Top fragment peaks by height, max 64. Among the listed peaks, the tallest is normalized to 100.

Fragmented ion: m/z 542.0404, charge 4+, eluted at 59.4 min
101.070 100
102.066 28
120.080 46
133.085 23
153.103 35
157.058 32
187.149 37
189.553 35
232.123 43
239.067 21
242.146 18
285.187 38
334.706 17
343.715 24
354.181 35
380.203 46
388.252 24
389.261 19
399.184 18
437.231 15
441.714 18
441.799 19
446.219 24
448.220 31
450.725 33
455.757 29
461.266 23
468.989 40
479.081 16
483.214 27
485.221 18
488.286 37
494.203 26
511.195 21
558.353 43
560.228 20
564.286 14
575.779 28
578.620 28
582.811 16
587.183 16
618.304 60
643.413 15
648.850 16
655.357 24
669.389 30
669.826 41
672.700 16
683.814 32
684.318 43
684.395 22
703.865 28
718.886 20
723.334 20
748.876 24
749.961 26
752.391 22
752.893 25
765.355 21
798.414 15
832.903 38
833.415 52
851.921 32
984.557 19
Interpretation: NSTIVFPLPIDMLQGIIGAK and a calcium ion in place of two protons (+37.947 Da), position not fixed by the fragments
Confidence: low
Lower-ranked matches: nothing close
Ions assigned: {"101.070": "imm. Q", "120.080": "imm. F", "343.715": "y7 2+", "388.252": "y4", "399.184": "b4-NH3", "558.353": "y6", "669.389": "y7-NH3", "703.865": "y13 2+", "752.391": "y14 2+", "752.893": "y14 2+ iso1"}

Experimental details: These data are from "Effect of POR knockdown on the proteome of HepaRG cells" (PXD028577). Sampled organism(s): Homo sapiens. Digestion protease: trypsin. The measurements were made on 6550 iFunnel Q-TOF LC/MS.